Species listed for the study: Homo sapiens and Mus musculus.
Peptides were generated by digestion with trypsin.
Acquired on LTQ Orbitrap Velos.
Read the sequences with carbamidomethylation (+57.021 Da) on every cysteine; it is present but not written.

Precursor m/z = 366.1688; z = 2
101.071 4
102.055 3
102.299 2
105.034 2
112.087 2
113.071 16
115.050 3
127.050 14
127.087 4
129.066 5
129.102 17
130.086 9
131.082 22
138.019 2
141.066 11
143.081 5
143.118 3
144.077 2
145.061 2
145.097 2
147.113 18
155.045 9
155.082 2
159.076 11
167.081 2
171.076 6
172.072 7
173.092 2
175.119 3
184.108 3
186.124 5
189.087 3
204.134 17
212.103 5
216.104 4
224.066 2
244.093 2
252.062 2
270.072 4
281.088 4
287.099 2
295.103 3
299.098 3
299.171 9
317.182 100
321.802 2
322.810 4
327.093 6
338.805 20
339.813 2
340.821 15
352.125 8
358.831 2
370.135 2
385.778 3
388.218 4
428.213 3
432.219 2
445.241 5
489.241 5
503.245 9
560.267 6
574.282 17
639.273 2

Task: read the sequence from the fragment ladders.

The neutral mass of the precursor (m/z 366.1688, 2+) is 730.323 Da.

From a start of water plus a proton (19.018), the y ions read from the C-terminal end:
y1 147.113: +128.095 = K
y2 204.134: +57.021 = G
y3 317.182: +113.048 = P(+15.99)
y4 388.218: +71.036 = A
y5 445.241: +57.023 = G
y6 560.267: +115.026 = D
What is left from the last y ion to MH+: 171.06 = a gap, perhaps G + N

Series: b; read from: N-terminus; start: a proton (1.007):
b2 172.072: +171.065 = a gap, perhaps G + N
b3 287.099: +115.027 = D

From these steps alone: <gap 171.065>DGAP[Oxidation]GK.

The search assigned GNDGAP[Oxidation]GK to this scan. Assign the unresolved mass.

- GN: calculated 171.064, observed 171.065
Whole peptide: calculated 730.325 Da, measured 730.323.

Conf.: high, 90%
Peak labels: {"147.11": "y1+", "204.13": "y2+", "317.18": "y3+", "388.22": "y4+", "445.24": "y5+", "560.27": "y6+", "172.07": "b2+", "287.10": "b3+", "129.10": "y1-H2O+", "130.09": "y1-NH3+", "186.12": "y2-H2O+", "299.17": "y3-H2O+", "428.21": "y5-NH3+", "155.05": "b2-NH3+", "270.07": "b3-NH3+", "327.09": "b4-NH3+", "144.08": "a2+", "101.07": "internal-GA-CO", "129.07": "internal-GA", "143.08": "internal-P[Oxidation]G-CO", "171.08": "internal-P[Oxidation]G", "244.09": "internal-DGA"}